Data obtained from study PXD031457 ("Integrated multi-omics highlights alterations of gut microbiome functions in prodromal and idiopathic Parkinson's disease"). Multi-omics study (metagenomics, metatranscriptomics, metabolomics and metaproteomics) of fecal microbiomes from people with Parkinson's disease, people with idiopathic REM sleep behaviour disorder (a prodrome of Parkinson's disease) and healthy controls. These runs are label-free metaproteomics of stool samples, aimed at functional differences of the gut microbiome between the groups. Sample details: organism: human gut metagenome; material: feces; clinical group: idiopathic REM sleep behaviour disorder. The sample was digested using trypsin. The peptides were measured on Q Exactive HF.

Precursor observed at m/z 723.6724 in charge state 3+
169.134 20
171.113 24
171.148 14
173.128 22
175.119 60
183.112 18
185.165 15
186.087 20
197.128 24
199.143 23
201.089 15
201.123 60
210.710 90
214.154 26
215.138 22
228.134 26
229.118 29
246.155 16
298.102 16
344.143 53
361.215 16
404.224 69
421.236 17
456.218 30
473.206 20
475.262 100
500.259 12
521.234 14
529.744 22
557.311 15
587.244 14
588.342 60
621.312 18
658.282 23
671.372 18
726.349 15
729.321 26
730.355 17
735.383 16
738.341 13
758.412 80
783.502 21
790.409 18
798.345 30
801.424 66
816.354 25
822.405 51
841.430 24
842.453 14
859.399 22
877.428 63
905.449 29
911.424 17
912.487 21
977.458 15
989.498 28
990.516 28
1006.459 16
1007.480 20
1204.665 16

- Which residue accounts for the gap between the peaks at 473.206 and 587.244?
  Peak-to-peak difference 114.038; matches asparagine (N), residue mass 114.043.

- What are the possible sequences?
  - M(ox)PDLNAASLESAMSM(ox)IAGTAR, probability 0.99

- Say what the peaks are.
  y_5+ at 475.262 | y_8-CH4SO+ at 758.412 | y_4+ at 404.224 | y_1+ at 175.119 | y_6+ at 588.342 | y_8+ at 822.405 | b_8-H2O+ at 798.345 | y_18++ at 905.449 | b_7+ at 729.321 | b_8+ at 816.354 | b_6+ at 658.282 | y_10-NH3+ at 1007.480 | b_4+ at 473.206 | b_9-H2O+ at 911.424 | y_7+ at 735.383 | y_2+ at 246.155 | b_5+ at 587.244